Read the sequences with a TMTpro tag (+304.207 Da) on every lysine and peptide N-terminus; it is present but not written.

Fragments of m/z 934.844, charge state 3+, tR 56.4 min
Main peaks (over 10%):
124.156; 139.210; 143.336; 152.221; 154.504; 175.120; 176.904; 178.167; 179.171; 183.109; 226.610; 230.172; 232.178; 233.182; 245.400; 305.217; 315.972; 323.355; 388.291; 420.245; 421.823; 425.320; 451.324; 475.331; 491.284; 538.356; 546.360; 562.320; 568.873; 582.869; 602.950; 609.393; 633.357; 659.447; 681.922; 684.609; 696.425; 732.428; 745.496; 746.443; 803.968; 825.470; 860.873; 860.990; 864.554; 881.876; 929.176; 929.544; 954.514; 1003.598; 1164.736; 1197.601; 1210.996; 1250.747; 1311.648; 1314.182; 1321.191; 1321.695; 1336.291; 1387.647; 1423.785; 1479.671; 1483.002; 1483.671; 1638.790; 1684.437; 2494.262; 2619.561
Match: DAAAVKPTENNEEESASK, firm, 99%
Matched intensity: 50%
Protein: Eukaryotic translation initiation factor 5B (Eif5b, Q05D44)
Ions assigned: 451.324 (y1 +K); 538.356 (y2 +S); 609.393 (y3 +A); 696.425 (y4 +S); 825.470 (y5 +E); 954.514 (y6 +E); 1197.601 (y8 +NE); 1311.648 (y9 +N); 1638.790 (y12 +PTE); 420.245 (b1 +D); 491.284 (b2 +A); 562.320 (b3 +A); 633.357 (b4 +A); 732.428 (b5 +V); 1164.736 (b6 +K); 582.869 (b6++); 681.922 (b8++ +PT); 746.443 (b9++ +E); 929.176 (precursor-NH3+++); 305.217 (intact tag)

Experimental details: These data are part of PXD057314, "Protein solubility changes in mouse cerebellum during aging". Taxonomy: Mus musculus. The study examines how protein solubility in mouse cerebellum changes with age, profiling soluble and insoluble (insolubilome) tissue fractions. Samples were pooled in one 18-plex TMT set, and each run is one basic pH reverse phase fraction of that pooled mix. Sample conditions: run type: fraction series; material: cerebellum; fraction: 54. Enzyme used for proteolysis: trypsin. Fragmentation: HCD; instrument: Orbitrap Exploris 480.